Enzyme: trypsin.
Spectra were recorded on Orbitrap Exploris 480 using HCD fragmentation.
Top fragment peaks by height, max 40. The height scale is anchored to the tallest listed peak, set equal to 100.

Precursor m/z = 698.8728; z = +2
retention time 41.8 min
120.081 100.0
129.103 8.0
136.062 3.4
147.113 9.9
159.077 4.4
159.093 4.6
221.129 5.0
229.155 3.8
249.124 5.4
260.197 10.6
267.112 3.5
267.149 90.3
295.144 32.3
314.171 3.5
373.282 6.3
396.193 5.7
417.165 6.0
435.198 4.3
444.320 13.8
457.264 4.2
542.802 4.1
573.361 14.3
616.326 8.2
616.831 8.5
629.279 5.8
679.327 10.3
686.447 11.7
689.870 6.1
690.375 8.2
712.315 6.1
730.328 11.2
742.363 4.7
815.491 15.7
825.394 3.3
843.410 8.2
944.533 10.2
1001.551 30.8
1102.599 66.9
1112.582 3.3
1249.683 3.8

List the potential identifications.
FFTGEEIEAILK
Certainty: very high

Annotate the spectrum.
{"120.081": "immonium F", "129.103": "y1-H2O", "147.113": "y1", "159.077": "int TG", "221.129": "int FT-CO", "249.124": "int FT", "260.197": "y2", "267.149": "a2", "295.144": "b2", "314.171": "int IEA", "373.282": "y3", "396.193": "b3", "417.165": "int TGEE", "444.320": "y4", "542.802": "y10-H2O 2+", "573.361": "y5", "616.831": "y11-NH3 2+", "686.447": "y6", "689.870": "precursor-H2O 2+", "690.375": "precursor-H2O 2+ isotope", "815.491": "y7", "944.533": "y8", "1001.551": "y9", "1102.599": "y10"}

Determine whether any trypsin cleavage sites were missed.
Missed cleavages: none.